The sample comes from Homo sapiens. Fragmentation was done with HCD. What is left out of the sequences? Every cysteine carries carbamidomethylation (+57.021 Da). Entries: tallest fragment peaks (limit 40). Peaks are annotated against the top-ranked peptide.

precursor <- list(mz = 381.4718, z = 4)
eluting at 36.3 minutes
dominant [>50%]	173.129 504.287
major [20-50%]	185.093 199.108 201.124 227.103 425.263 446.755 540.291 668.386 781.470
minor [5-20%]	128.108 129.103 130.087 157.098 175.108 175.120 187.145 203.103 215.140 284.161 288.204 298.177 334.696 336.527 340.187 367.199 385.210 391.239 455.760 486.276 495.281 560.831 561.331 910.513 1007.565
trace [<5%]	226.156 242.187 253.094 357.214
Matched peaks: 175.120: y1 +R, 288.204: y2 +L, 425.263: y3 +H, 540.291: y4 +D, 668.386: y5 +K, 334.696: y5++, 781.470: y6 +L, 391.239: y6++, 910.513: y7 +E, 455.760: y7++, 1007.565: y8 +P, 504.287: y8++, 336.527: y8+++, 560.831: y9++ +I, 201.124: b2 +SL, 446.755: y7-H2O++, 495.281: y8-H2O++, 284.161: b3-H2O, 385.210: b4-H2O, 173.129: a2, 175.108: internal TT-CO, 185.093: internal TT-H2O, 187.145: internal LT-CO, 199.108: internal PE-CO, 203.103: internal TT, 215.140: internal LT, 227.103: internal PE, 242.187: internal LK, 253.094: internal DH, 340.187: internal IPE, 357.214: internal LKD, 561.331: y9++ M+1
ID: SLTTIPELKDHLR
Chance of being right: 0.99
Mods: none; Elemental formula: C67H115N19O21; Residues the ladder does not order: S1-L2